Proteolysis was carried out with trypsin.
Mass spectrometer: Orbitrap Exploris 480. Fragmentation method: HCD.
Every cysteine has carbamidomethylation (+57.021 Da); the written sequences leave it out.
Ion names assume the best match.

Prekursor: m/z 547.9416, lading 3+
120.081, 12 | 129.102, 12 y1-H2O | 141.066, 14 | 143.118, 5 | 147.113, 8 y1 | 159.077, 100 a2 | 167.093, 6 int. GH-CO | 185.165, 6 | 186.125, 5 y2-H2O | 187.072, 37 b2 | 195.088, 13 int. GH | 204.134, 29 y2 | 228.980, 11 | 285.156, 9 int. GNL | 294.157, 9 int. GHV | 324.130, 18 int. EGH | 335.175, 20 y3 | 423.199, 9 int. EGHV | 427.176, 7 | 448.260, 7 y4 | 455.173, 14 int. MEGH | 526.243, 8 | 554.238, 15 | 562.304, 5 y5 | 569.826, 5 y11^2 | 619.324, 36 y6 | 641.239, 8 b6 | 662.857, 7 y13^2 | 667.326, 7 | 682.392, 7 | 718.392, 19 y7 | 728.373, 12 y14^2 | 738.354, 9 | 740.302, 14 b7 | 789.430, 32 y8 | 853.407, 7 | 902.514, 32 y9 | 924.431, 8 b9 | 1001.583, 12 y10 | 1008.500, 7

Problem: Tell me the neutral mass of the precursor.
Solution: Using (m/z − 1.00728) × 3, the mass is 1640.803 Da.

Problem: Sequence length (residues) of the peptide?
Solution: The peptide is 16 residues long.

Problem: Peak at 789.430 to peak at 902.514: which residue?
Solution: Gap of 113.084 observed, consistent with residue mass 113.084 for leucine or isoleucine (L/I).

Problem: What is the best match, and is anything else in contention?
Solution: DAMEGHVIAVGNLMGK
Chance of being right: 0.99

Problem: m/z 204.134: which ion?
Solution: The peak at m/z 204.134 is y2: the last 2 residues (GK), charge 1+.

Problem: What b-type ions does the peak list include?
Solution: b2, b6, b7 and b9.